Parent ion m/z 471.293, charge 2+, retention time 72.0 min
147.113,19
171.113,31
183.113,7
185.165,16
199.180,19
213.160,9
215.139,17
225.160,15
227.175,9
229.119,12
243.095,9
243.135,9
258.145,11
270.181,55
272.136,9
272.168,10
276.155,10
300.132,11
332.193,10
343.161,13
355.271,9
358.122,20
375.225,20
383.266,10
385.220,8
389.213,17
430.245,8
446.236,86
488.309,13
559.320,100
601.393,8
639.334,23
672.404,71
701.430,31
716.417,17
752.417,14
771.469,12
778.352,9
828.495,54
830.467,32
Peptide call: IGVILGGGGAK
Match probability: 99%
Modifications: none
Monoisotopic mass: 940.5706 Da
Matched intensity: 62%
Bonds covered: 8 of 10
Source protein: Alpha/beta hydrolase (B9G79_17315, A0A1Z3NDP6)
Precursor neutral mass: 940.571 Da
Ion assignments: 559.32 -> y7, 446.24 -> y6, 672.40 -> y8, 270.18 -> b3, 828.50 -> y10, 171.11 -> b2, 199.18 -> internal IL-CO, 147.11 -> y1, 389.21 -> y5, 185.17 -> internal VI-CO, 771.47 -> y9, 258.15 -> y3-NH3, 383.27 -> b4, 332.19 -> y4, 355.27 -> a4, 227.18 -> internal IL, 213.16 -> internal VI

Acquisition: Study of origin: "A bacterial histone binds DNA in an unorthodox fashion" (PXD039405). Conditions of this sample: organism: Bdellovibrio bacteriovorus; material: cells; extract: whole cell extract; method: Q Exactive, HCD, 120 min gradient. For digestion, trypsin was used. Precursor fragmentation: HCD.